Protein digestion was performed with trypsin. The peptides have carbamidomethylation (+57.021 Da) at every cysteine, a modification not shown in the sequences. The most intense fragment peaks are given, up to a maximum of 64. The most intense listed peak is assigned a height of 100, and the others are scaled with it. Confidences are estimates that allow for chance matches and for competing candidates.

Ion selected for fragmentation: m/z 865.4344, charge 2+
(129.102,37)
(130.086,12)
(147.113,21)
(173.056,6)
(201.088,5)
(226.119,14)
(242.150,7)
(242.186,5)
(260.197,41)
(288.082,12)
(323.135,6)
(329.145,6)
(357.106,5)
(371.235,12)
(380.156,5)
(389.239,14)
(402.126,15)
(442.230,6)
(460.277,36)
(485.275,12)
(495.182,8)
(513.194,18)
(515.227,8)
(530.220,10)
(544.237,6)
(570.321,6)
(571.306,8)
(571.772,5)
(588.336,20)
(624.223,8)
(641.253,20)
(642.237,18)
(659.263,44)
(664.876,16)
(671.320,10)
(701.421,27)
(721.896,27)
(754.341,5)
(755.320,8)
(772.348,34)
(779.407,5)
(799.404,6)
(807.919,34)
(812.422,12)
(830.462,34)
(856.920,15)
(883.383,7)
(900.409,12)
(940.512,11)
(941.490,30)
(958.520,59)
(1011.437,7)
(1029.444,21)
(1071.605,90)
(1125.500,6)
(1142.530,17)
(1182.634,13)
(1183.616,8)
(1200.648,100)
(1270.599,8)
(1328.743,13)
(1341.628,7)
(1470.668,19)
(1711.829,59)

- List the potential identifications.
  DGDNKEIQELQAELK (high, 99%)

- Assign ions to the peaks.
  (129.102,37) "y1-H2O"
(130.086,12) "y1-NH3"
(147.113,21) "y1"
(173.056,6) "b2"
(201.088,5) "internal-AE"
(226.119,14) "n/a"
(242.150,7) "internal-IQ"
(242.186,5) "y2-H2O"
(260.197,41) "y2"
(288.082,12) "b3"
(323.135,6) "n/a"
(329.145,6) "internal-QAE"
(357.106,5) "n/a"
(371.235,12) "n/a"
(380.156,5) "n/a"
(389.239,14) "y3"
(402.126,15) "b4"
(442.230,6) "internal-ELQA"
(460.277,36) "y4"
(485.275,12) "internal-NKEI"
(495.182,8) "n/a"
(513.194,18) "b5-NH3"
(515.227,8) "b9^2"
(530.220,10) "b5"
(544.237,6) "n/a"
(570.321,6) "y5-H2O"
(571.306,8) "y5-NH3"
(571.772,5) "b10^2"
(588.336,20) "y5"
(624.223,8) "n/a"
(641.253,20) "b6-H2O"
(642.237,18) "b6-NH3"
(659.263,44) "b6"
(664.876,16) "y11^2"
(671.320,10) "b12^2"
(701.421,27) "y6"
(721.896,27) "y12^2"
(754.341,5) "b7-H2O"
(755.320,8) "b7-NH3"
(772.348,34) "b7"
(779.407,5) "y13^2"
(799.404,6) "y14-NH3^2"
(807.919,34) "y14^2"
(812.422,12) "n/a"
(830.462,34) "y7"
(856.920,15) "parent-NH3^2"
(883.383,7) "b8-NH3"
(900.409,12) "b8"
(940.512,11) "y8-H2O"
(941.490,30) "y8-NH3"
(958.520,59) "y8"
(1011.437,7) "b9-H2O"
(1029.444,21) "b9"
(1071.605,90) "y9"
(1125.500,6) "b10-NH3"
(1142.530,17) "b10"
(1182.634,13) "y10-H2O"
(1183.616,8) "y10-NH3"
(1200.648,100) "y10"
(1270.599,8) "b11"
(1328.743,13) "y11"
(1341.628,7) "b12"
(1470.668,19) "b13"
(1711.829,59) "n/a"

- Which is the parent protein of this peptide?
  GRIP domain-containing protein (SMACR_06837, A0A8S8ZL06), residues 300 to 314.